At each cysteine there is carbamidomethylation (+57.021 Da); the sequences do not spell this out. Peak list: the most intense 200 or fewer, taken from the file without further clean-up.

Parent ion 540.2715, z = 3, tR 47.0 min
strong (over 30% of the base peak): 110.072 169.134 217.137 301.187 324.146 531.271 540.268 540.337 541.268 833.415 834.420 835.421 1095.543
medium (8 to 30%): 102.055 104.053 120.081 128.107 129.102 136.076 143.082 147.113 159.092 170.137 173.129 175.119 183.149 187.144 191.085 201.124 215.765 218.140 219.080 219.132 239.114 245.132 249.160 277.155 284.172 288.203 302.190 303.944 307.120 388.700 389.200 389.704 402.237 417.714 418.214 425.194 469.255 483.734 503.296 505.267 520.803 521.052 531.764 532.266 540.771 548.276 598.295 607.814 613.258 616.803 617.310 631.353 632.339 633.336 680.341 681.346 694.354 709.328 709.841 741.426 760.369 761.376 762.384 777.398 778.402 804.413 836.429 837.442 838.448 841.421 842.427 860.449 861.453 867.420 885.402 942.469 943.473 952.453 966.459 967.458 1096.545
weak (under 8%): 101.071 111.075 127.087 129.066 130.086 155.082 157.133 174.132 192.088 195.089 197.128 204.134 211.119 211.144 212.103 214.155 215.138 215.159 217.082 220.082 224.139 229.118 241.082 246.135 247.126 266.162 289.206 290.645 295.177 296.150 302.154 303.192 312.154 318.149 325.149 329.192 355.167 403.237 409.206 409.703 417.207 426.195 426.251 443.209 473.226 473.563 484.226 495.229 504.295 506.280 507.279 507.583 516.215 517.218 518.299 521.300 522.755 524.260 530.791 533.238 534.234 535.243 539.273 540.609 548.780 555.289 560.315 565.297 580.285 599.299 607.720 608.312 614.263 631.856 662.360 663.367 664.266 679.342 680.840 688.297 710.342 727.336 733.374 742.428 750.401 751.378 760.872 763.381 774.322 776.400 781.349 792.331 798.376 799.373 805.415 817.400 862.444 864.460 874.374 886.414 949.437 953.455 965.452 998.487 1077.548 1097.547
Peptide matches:
* VTWHPLSAEEGQHK | near certain
Molecular formula: C72H107N21O22; Precursor mass error: +1.7 ppm; Backbone bonds with an ion: 12 of 13; Order taken from the database: G11-Q12
Annotated peaks: 101.071 [Q immonium], 102.055 [E immonium], 110.072 [H immonium], 111.075 [H immonium M+1], 129.102 [y1-H2O], 130.086 [y1-NH3], 147.113 [y1], 159.092 [W immonium], 173.129 [a2], 174.132 [a2 M+1], 201.124 [b2], 266.162 [y2-H2O], 284.172 [y2], 290.645 [y5-H2O++], 302.154 [b5-H2O++], 355.167 [y6-H2O++], 425.194 [int. TWH], 426.195 [int. TWH M+1], 443.209 [y8++], 469.255 [y4], 473.563 [y12+++], 524.260 [b4], 540.268 [prec+++], 548.276 [y10++], 548.780 [y10++ M+1], 580.285 [y5-H2O], 598.295 [y5], 599.299 [y5 M+1], 616.803 [y11++], 617.310 [y11++ M+1], 709.328 [y6-H2O], 709.841 [y12++], 710.342 [y12++ M+1], 727.336 [y6], 760.369 [y13++], 760.872 [y13++ M+1], 781.349 [y7-NH3], 798.376 [y7], 885.402 [y8], 886.414 [y8 M+1], 998.487 [y9], 1095.543 [y10], 1096.545 [y10 M+1], 1097.547 [y10 M+2]
Further peaks fit a co-eluting peptide: SMVEEGTGLR (2+, m/z 539.76): 175.119 [y1], 219.080 [b2], 288.203 [y2], 318.149 [b3], 503.296 [y5], 632.339 [y6], 761.376 [y7], 860.449 [y8]

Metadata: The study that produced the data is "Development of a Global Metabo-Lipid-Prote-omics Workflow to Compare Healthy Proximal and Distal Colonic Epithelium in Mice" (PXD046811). Taxon: Mus musculus. Sample conditions: genotype: wild type; health: healthy. Digested with trypsin. Fragmentation was carried out by HCD, with Q Exactive HF-X as the instrument.